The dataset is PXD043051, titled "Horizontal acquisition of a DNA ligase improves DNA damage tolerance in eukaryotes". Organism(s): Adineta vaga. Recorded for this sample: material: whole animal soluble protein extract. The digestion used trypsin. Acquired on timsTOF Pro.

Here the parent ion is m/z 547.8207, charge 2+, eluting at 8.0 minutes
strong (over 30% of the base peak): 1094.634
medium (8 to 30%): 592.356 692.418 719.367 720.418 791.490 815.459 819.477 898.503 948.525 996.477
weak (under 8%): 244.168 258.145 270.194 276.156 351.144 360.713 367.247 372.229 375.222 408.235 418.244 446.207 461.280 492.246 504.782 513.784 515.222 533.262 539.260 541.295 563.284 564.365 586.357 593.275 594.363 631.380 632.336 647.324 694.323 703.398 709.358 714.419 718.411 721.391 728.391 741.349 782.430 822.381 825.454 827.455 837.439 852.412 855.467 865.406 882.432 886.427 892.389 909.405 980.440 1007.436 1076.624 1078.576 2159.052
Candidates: {"RLPPQQVEK": "confident, 99%"}
Mods: none; Formula: C48H83N15O14; Intensity explained: 53%; Bonds covered: 6 of 8; Residues whose order the peaks leave open: R1-L2, P4-Q5
Interpreted peaks:
1094.634	precursor
720.418	b6
592.356	b5
791.490	a7
819.477	b7
692.418	a6
948.525	b8
728.391	y6
825.454	y7
276.156	y2
258.145	y2-H2O
360.713	b6 2+
375.222	y3
564.365	a5
703.398	b6-NH3
270.194	b2
367.247	b3